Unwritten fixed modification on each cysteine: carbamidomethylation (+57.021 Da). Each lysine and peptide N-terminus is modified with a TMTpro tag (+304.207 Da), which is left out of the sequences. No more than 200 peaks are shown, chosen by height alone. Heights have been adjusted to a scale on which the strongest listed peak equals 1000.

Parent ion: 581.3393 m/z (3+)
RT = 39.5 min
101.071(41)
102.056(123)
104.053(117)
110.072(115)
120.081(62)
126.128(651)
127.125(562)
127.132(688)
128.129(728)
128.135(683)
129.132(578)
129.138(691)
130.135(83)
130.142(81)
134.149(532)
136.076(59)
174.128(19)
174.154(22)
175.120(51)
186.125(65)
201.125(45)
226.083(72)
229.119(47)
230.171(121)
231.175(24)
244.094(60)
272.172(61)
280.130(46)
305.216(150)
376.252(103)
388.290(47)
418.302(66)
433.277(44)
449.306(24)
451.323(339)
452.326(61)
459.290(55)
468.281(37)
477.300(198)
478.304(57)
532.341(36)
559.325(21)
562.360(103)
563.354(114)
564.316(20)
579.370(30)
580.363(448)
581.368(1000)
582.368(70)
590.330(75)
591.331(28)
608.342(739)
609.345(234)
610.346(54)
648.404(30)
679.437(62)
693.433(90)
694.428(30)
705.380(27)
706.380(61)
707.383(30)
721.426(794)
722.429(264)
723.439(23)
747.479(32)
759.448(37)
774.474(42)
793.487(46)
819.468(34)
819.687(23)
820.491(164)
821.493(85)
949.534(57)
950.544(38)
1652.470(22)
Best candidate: ATMLVENVEK (0.99)
Modified residues: only the fixed ones
Monoisotopic mass: 1740.9941 Da
Precursor error: +1.1 ppm
Share of listed intensity explained: 76%
Backbone bonds with an ion: 8 of 9
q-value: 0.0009
Source protein: Long-chain-fatty-acid--CoA ligase 5 (Acsl5, Q8JZR0)
Taxon: Mus musculus
Neutral mass: 1740.996 Da
Ion assignments:
102.06	imm(E)
104.05	imm(M)
126.13	reporter
127.13	reporter
127.13	reporter
128.13	reporter
128.14	reporter
129.13	reporter
129.14	reporter
130.14	reporter
130.14	reporter
134.15	reporter
201.13	VE-28 internal
226.08	EN-18 internal
229.12	VE internal
244.09	EN internal
305.22	cleaved tag
376.25	b1
449.31	a2
451.32	y1
452.33	y1 iso1
459.29	b2-18
477.30	b2
478.30	b2 iso1
559.33	y7-17(2+)
562.36	y2-18
590.33	b3-18
591.33	b3-18 iso1
608.34	b3
609.35	b3 iso1
610.35	b3 iso2
679.44	y3
693.43	a4
721.43	b4
722.43	b4 iso1
793.49	y4
820.49	b5
821.49	b5 iso1
949.53	b6
950.54	b6 iso1

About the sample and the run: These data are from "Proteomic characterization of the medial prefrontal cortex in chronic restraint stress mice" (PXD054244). The sample was prepared from Mus musculus. Sample details: material: medial prefrontal cortex. The peptides result from digestion with trypsin. MS instrument: Orbitrap Fusion Lumos.